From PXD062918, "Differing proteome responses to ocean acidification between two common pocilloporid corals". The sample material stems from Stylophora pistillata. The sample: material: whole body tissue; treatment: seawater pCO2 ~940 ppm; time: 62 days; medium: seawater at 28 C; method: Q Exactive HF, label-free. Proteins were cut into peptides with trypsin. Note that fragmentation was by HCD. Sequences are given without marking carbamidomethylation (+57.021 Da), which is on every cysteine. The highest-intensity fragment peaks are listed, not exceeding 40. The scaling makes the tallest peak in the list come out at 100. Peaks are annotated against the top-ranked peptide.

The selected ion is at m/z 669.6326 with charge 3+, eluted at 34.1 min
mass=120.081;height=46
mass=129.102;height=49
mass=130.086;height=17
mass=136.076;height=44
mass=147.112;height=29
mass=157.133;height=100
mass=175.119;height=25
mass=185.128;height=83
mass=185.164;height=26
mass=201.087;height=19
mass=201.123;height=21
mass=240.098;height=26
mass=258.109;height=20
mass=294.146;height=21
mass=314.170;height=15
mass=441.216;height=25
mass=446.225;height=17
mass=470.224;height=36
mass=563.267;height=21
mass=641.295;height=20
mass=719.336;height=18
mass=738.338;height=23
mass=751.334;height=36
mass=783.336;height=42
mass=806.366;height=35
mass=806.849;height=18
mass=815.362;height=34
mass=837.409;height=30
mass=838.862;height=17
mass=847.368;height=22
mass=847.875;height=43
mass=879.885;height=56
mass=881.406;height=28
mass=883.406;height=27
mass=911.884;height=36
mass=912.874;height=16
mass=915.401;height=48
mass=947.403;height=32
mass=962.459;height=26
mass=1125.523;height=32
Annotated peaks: 147.112: y1 | 294.146: y2 | 441.216: y3 | 641.295: y5 | 783.336: y12++ | 847.368: y13++ | 911.884: y14++ | 947.403: y15++ | 185.128: b2 | 314.170: b3 | 129.102: y1-H2O | 130.086: y1-NH3 | 751.334: y12-CH4SO++ | 815.362: y13-CH4SO++ | 879.885: y14-CH4SO++ | 915.401: y15-CH4SO++ | 157.133: a2 | 201.087: internal-AE | 240.098: internal-EQ-H2O | 258.109: internal-EQ | 120.081: F immonium | 136.076: Y immonium | 847.875: y13++ isotope
ID: LAEQAERYEEM(+15.99)AEFM(+15.99)K (prob. 0.99)
Modifications: oxidation on M11 and oxidation on M15
Chemical formula: C85H131N21O31S2
Calculated mass: 2005.8761 Da
Matched intensity: 67%
Bonds covered: 8 of 15
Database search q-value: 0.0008
Measured neutral mass: 2005.876 Da